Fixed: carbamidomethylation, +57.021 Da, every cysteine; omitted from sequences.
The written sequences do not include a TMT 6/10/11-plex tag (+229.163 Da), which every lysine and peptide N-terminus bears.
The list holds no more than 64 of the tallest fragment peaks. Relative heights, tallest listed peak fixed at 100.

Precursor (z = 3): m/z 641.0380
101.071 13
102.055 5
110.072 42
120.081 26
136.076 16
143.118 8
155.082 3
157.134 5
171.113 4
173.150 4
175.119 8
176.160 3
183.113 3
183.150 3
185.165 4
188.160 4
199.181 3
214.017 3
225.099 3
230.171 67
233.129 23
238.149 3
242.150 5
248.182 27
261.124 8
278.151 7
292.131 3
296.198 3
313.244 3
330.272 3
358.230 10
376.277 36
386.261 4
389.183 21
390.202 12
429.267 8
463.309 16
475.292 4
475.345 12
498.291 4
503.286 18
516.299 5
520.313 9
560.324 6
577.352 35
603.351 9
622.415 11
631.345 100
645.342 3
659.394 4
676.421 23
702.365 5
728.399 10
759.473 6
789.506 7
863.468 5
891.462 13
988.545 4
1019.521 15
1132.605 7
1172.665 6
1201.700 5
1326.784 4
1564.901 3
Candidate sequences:
#1 CLQPYQLLVNSK	99%
Modified residues: only the fixed ones
Share of listed intensity explained: 63%
Backbone bonds with an ion: 11 of 11
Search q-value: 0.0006
Order taken from the database: none
Annotated peaks: 101.071 imm Q | 136.076 imm Y | 230.171 tag ion | 233.129 PY-CO internal | 242.150 LQ internal | 261.124 PY internal | 292.131 YQ internal | 376.277 y1 | 389.183 QPY internal | 390.202 b1 | 463.309 y2 | 475.292 a2 | 503.286 b2 | 560.324 y3-NH3 | 577.352 y3 | 603.351 a3 | 631.345 b3 | 659.394 y4-NH3 | 676.421 y4 | 728.399 b4 | 789.506 y5 | 863.468 a5 | 891.462 b5 | 1019.521 b6 | 1132.605 b7

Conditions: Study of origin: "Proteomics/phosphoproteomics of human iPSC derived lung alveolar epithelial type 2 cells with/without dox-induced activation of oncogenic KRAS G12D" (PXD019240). Organism(s): Homo sapiens. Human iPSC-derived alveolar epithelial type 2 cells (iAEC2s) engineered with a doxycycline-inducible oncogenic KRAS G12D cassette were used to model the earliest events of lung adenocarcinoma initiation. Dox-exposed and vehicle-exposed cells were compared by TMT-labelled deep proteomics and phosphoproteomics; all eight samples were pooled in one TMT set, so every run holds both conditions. Proteins were proteolysed with trypsin. The spectra were recorded on Q Exactive HF-X. Fragment peaks have been charge-reduced to 1+ wherever their charge could be determined.